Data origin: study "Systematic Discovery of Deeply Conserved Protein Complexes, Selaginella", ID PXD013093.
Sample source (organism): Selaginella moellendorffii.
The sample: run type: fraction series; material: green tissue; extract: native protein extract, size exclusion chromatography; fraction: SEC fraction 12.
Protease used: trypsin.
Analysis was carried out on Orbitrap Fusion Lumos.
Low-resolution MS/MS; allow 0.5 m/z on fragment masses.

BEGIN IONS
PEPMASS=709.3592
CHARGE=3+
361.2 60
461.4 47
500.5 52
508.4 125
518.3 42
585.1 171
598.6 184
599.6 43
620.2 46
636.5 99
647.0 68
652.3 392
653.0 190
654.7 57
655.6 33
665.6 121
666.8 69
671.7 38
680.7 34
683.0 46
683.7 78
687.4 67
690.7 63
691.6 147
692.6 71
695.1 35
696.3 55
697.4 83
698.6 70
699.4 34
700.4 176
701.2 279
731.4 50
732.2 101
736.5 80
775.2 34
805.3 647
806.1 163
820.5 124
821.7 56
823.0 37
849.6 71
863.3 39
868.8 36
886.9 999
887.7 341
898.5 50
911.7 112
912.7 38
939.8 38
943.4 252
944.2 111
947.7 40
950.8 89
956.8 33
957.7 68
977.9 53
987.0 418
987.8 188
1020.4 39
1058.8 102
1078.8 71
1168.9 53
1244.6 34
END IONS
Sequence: GPSLYFMDYIATLHQLEK
Confidence: 99%
PTMs: none
Mass error: +0.2 ppm
Bonds covered: 5 of 17
Source protein: Proteasome subunit beta (SELMODRAFT_165201, D8QT24)
Residues: 111-128
Precursor neutral mass: 2125.056 Da
Stretches of unproven order: G1-P2, M7-K18
Fragment annotation: [(518.3, "b5"), (636.5, "y5-H2O"), (665.6, "y11²⁺ or b6"), (731.4, "y12²⁺"), (805.3, "b14²⁺ or y13²⁺"), (886.9, "y14²⁺"), (943.4, "y15²⁺"), (987.0, "y16²⁺")]